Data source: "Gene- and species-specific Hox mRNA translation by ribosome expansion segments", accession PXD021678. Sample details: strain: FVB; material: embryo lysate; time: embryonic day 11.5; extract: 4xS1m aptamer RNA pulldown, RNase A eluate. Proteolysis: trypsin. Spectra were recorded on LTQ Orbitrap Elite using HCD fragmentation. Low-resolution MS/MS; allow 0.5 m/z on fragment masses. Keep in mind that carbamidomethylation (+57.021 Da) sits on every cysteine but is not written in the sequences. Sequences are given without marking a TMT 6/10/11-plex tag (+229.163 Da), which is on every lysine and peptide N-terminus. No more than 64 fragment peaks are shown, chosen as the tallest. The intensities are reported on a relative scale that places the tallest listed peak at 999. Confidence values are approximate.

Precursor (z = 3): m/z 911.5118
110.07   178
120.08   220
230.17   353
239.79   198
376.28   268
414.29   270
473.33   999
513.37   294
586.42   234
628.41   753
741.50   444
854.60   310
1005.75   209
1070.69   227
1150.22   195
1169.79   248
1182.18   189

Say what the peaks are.
y1 (376.28), y2 (473.33), y3 (586.42), b2 (414.29), b3 (513.37), b4 (628.41), b5 (741.50), b6 (854.60), b8 (1070.69), b9 (1169.79), immonium F (120.08)

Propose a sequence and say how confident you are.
{"ALVDILSEVPESM(ox)FQEILPK": 0.99}

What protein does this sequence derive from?
Myb-binding protein 1A (Mybbp1a, Q7TPV4), residues 178 to 197.

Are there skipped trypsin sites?
None.

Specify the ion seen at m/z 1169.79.
Ion b9 is the peak at m/z 1169.79: the first 9 residues (ALVDILSEV), charge 1+.